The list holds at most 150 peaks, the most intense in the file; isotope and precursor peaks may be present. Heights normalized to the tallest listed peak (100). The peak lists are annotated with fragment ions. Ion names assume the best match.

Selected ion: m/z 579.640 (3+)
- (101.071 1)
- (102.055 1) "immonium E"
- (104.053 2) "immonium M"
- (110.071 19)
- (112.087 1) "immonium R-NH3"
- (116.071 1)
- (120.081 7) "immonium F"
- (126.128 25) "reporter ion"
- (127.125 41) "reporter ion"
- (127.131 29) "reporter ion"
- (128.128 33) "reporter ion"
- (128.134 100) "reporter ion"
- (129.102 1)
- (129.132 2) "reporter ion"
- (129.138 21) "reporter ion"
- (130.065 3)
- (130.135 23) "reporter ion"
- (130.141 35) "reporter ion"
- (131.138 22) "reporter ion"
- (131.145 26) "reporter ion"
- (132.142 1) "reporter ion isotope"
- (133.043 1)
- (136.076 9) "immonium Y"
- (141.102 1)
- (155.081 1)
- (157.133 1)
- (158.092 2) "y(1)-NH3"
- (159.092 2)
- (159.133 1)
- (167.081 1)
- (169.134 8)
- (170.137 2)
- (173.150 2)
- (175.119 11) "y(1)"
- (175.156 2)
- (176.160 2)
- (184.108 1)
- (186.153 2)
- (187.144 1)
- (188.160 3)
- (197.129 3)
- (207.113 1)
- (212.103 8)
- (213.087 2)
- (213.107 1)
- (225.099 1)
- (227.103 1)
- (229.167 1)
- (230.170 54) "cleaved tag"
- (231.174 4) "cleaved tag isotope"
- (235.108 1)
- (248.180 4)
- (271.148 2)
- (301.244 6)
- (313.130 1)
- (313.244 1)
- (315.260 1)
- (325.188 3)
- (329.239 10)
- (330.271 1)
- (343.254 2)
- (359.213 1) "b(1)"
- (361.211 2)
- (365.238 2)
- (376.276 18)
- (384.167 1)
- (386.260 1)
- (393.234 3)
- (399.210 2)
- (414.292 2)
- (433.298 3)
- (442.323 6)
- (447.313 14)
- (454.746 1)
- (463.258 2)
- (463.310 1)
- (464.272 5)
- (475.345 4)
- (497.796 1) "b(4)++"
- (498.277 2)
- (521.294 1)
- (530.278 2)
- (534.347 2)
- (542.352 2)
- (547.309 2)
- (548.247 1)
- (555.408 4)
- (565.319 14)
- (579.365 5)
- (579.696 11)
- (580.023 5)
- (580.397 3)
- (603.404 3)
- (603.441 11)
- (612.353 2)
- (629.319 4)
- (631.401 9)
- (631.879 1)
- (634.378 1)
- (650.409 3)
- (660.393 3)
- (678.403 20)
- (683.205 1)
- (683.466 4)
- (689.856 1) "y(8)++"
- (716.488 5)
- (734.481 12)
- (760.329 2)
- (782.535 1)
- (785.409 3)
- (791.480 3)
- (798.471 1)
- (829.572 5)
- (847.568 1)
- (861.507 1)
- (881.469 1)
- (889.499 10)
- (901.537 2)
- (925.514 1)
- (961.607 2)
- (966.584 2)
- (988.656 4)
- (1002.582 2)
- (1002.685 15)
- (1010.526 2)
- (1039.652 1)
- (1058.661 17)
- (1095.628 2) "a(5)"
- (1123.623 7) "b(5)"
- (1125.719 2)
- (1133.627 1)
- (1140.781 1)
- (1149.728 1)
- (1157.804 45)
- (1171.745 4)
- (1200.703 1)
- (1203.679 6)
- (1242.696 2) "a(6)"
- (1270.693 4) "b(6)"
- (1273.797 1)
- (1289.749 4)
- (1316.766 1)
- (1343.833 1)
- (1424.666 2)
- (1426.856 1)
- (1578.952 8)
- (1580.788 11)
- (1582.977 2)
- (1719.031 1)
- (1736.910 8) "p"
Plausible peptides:
1. [TMT6plex]-EK[TMT6plex]MFEFYER [strong]
PTMs: a TMT 6/10/11-plex tag on the N-terminus and a TMT 6/10/11-plex tag on K2; Elemental formula: C75[13C]8H123N15[15N]2O21S; Calculated monoisotopic mass: 1735.9009 Da; Share of listed intensity explained: 50%; Backbone bonds with an ion: 5 of 8; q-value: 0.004; Organism: Homo sapiens; Residues the ladder does not order: K2-F4, Y7-E8

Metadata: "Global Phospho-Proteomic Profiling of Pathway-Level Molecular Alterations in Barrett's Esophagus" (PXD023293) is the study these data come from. The sample was prepared from Homo sapiens. Experimental condition: material: esophageal biopsy; multiplexed: Barrett's esophagus, paired adjacent normal and non-Barrett's control biopsies. The digest was prepared with trypsin. Recorded on Q Exactive HF-X. Processing: isotope clusters collapsed and converted to charge 1; other peaks left as measured.